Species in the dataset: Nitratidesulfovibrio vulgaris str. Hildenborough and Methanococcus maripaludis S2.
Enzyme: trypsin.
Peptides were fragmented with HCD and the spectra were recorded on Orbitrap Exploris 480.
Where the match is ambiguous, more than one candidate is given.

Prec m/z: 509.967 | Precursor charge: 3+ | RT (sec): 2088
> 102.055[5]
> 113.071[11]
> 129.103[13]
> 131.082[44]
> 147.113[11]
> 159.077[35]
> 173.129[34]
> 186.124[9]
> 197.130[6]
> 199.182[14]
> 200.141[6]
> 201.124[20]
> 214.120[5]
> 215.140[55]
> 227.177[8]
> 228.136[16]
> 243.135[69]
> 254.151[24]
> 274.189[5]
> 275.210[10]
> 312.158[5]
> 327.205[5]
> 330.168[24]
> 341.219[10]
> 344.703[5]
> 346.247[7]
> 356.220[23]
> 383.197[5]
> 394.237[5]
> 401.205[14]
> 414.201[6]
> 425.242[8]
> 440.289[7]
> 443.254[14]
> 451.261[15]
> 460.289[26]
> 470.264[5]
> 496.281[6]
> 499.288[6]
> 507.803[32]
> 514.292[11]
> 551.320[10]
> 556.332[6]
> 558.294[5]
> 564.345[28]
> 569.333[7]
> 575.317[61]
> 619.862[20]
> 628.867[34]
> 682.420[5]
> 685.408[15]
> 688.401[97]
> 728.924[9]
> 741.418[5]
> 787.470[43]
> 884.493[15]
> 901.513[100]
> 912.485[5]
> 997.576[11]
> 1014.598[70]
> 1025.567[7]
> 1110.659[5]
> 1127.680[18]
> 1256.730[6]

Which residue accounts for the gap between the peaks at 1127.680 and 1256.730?
The spacing comes out at 129.050. That corresponds to glutamate (E), residue mass 129.043.

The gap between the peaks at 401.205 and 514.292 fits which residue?
The gap is 113.087, which matches leucine or isoleucine (L/I), residue mass 113.084.

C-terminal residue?
Lysine, written K.

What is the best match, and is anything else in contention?
ASLEILNVLDNAKK
Confidence: 99%

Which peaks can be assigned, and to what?
Imm-E (102.055); y1-H2O (129.103); a2 (131.082); y1 (147.113); b2 (159.077); internal SL-CO (173.129); internal NV-CO (186.124); internal IL-CO (199.182); internal AK (200.141); internal SL (201.124); internal NV (214.120); internal LE-CO (215.140); internal IL (227.177); internal LN (228.136); internal LE (243.135); b3-H2O (254.151); y2 (275.210); internal SLE-H2O (312.158); internal LNV (327.205); internal SLE (330.168); internal ILN (341.219); y6^2+ (344.703); y3 (346.247); internal LEI (356.220); b4-H2O (383.197); y7^2+ (394.237); b4 (401.205); internal LDNA (414.201); internal ILNV (440.289); internal SLEI (443.254); y8^2+ (451.261); y4 (460.289); internal EILN (470.264); b5-H2O (496.281); y9-NH3^2+ (499.288); y9^2+ (507.803); b5 (514.292); y5-NH3 (558.294); y10^2+ (564.345); y5 (575.317); y11-H2O^2+ (619.862); y11^2+ (628.867); y12^2+ (685.408); y6 (688.401); y13^2+ (728.924); b7 (741.418); y7 (787.470); y8-NH3 (884.493); y8 (901.513); y9-NH3 (997.576); y9 (1014.598); y10-NH3 (1110.659); y10 (1127.680); y11 (1256.730)

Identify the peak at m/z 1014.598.
Assignment for m/z 1014.598: y9, i.e. the last 9 residues (LNVLDNAKK), charge 1+.